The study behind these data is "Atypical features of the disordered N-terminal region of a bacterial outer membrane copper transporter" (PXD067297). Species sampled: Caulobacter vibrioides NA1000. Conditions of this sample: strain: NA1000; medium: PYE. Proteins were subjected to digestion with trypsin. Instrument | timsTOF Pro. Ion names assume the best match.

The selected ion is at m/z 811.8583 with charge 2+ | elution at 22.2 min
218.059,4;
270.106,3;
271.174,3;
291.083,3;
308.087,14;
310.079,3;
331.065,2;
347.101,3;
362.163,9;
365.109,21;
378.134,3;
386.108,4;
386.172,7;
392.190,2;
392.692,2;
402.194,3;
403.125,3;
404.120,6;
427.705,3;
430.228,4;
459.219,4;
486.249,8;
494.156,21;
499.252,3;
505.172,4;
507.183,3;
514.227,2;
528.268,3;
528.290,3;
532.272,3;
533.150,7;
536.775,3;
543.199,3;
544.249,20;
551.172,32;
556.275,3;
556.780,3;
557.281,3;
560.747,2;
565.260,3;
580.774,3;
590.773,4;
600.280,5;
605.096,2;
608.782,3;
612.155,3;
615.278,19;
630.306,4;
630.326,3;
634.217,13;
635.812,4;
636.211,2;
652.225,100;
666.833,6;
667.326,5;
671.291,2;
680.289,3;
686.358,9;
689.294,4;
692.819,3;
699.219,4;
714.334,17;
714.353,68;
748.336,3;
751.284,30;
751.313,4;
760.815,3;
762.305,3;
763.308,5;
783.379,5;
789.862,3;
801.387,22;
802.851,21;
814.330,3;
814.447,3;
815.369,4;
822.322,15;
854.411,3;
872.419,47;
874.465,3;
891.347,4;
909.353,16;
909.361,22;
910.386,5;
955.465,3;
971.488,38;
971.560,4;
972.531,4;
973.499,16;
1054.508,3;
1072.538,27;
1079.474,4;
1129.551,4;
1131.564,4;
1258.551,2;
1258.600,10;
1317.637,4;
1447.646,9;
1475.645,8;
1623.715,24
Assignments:
ion	m/z
y2	308.087
y3	365.109
y4	494.156
y5	551.172
y6	652.225
y7	751.284
y8	822.322
y9	909.361
y11	1079.474
b3	386.172
b5	544.249
b6	615.278
b7	714.353
b8	801.387
b9	872.419
b10	971.488
b10²⁺	486.249
b11	1072.538
b11²⁺	536.775
b12	1129.551
b13	1258.600
b15	1475.645
y3-H2O	347.101
y6-H2O	634.217
y9-H2O	891.347
b8-H2O	783.379
b8-H2O²⁺	392.190
b9-H2O	854.411
b9-H2O²⁺	427.705
b11-H2O	1054.508
b11-NH3²⁺	528.268
b12-H2O²⁺	556.275
b12-NH3²⁺	556.780
a7	686.358
parent-H2O²⁺	802.851
internal GC(cam)	218.059
internal GEGC(cam)	404.120
b8-H2O²⁺+i	392.692
b12-NH3²⁺+i	557.281
Peptide: RNDASAVSAVTGEGC(cam)E
Match probability: 0.99
Lower-ranked matches: -
Modifications: carbamidomethylation on C15; Molecular formula: C62H103N21O28S; Theoretical neutral mass: 1621.7002 Da; Precursor mass error: +1.1 ppm; Source protein: GTPase HflX (hflX, A0A0H3C7H6); Taxon: Caulobacter vibrioides; Precursor neutral mass: 1621.702 Da; Termini: one end was not made by the enzyme; Order not fixed by the main ion series: R1-D3, A4-S5